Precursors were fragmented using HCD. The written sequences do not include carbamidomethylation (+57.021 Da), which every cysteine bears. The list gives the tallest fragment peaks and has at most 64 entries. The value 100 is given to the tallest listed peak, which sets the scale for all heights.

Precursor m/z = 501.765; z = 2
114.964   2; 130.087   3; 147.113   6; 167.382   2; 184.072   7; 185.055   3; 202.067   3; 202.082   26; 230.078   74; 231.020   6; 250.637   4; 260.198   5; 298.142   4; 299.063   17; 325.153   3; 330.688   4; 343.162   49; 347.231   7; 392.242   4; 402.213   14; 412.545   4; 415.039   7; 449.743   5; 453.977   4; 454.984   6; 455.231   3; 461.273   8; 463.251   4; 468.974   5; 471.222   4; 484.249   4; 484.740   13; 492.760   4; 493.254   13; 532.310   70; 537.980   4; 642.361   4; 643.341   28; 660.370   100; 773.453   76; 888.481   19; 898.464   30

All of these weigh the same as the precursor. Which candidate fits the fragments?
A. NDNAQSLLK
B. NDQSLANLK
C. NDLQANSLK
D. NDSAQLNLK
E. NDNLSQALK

Option C: NDLQANSLK.

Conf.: 0.99
Peak annotations:
- y_1, 147.11
- y_2, 260.20
- y_3, 347.23
- y_4, 461.27
- y_5, 532.31
- y_6, 660.37
- y_6(2+), 330.69
- y_7, 773.45
- y_8, 888.48
- b_2, 230.08
- b_3, 343.16
- b_4, 471.22
- y_1-NH3, 130.09
- y_6-H2O, 642.36
- y_6-NH3, 643.34
- b_3-H2O, 325.15
- a_2, 202.08
- precursor-H2O(2+), 492.76
- precursor-NH3(2+), 493.25